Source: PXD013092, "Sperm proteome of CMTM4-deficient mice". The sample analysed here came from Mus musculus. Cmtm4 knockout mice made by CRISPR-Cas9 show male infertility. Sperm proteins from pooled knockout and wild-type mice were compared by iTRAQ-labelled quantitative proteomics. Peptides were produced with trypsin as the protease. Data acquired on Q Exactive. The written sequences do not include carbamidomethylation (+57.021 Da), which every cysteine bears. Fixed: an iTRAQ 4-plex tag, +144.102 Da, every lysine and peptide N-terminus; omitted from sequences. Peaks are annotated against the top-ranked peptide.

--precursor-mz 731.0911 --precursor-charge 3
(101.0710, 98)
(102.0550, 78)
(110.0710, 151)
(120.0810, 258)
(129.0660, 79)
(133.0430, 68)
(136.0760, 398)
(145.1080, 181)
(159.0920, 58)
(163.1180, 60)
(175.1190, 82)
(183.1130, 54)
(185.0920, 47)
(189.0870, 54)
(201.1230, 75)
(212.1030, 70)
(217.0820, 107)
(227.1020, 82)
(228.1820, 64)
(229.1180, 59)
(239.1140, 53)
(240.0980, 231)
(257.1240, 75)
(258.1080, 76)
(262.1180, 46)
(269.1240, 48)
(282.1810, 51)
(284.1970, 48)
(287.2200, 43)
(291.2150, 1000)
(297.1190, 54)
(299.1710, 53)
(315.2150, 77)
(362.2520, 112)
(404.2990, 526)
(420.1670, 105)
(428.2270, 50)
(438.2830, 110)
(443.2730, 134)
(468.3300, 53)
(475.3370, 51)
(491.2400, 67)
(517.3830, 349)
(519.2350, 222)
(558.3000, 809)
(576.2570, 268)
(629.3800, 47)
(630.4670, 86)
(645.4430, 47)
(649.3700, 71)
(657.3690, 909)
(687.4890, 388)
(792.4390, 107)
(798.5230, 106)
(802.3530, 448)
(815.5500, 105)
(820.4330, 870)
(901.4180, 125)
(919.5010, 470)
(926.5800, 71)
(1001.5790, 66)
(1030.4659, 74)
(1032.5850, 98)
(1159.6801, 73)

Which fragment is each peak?
ion	m/z
y1	291.2150
y2	404.2990
y3	517.3830
y4	630.4670
y5	687.4890
y6	815.5500
y9	1159.6801
b2	315.2150
b3	443.2730
b4	558.3000
b5	657.3690
b6	820.4330
b7	919.5010
b8	1032.5850
y6-NH3	798.5230
y7-NH3	926.5800
a2	287.2200
a6	792.4390
LS-H2O internal	183.1130
SE-CO internal	189.0870
LS internal	201.1230
SE internal	217.0820
EQ-H2O internal	240.0980
QQ internal	257.1240
EQ internal	258.1080
GLL internal	284.1970
QGL internal	299.1710
immonium Q	101.0710
immonium E	102.0550
immonium Y	136.0760
whole tag	145.1080

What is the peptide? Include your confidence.
GIQDVYVLSEQQGLLLK, probability 0.99

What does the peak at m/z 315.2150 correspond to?
The ion observed at m/z 315.2150 is b2. It represents the first 2 residues (GI), charge 1+.

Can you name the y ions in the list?
y1, y2, y3, y4, y5, y6 and y9.

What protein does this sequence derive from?
Major vault protein (Mvp, Q9EQK5), residues 319 to 335.

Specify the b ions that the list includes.
b2, b3, b4, b5, b6, b7 and b8.